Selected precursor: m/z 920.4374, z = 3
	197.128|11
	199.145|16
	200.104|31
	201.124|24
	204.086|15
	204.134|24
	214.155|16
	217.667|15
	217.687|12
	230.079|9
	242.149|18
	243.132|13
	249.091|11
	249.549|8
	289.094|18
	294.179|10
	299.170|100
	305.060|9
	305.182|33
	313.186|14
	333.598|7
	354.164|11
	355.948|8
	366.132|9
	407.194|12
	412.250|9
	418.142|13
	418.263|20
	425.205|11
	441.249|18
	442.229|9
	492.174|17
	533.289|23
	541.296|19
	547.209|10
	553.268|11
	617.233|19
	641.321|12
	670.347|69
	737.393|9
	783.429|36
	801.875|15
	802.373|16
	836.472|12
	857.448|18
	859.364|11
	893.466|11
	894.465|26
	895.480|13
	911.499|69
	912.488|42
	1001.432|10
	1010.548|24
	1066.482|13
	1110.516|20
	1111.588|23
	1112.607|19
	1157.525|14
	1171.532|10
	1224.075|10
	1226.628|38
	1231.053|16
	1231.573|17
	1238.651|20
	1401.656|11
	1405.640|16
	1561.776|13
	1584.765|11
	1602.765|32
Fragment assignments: {"204.13": "y2", "305.18": "y3", "418.26": "y4", "533.29": "y5", "670.35": "y6", "783.43": "y7", "911.50": "y8", "1010.55": "y9", "1111.59": "y10", "1226.63": "y11", "1602.77": "y14", "801.88": "y14++", "1231.05": "y21++", "299.17": "b3", "412.25": "b4", "541.30": "b5", "1157.53": "b10", "1171.53": "b20++", "201.12": "y4-NH3++", "893.47": "y8-H2O", "894.47": "y8-NH3", "1584.77": "y14-H2O", "1001.43": "y17-H2O++", "200.10": "int(AQ)", "214.16": "int(QL-CO)", "242.15": "int(QL)", "243.13": "int(LE)", "289.09": "int(QC[Carbamidomethyl])", "313.19": "int(AQL)", "442.23": "int(AQLE)", "492.17": "int(PC[Trioxidation]KD)", "802.37": "y14++ 13C"}
ID: VAQLEAQC[Carbamidomethyl]QEPC[Trioxidation]KDTVQIHDITGK
How sure: 85%
Formula: C113H187N33O43S2; Share of listed intensity explained: 62%; Cleavages seen: 14 of 23; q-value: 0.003; From protein: Fibrinogen gamma chain (FGG, P02679); Residues: 154-177; Taxon: Homo sapiens; Observed mass: 2758.290 Da; Order not shown by the fragments: V1-Q3, A6-E10, P11-K13, G23-K24

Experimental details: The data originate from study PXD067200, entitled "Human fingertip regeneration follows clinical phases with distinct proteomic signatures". Sample origin: Homo sapiens. Sample conditions: material: wound fluid; clinical group: fingertip amputation wound; treatment: silicone finger cap. The protease here was trypsin. Analysis was carried out on Q Exactive HF.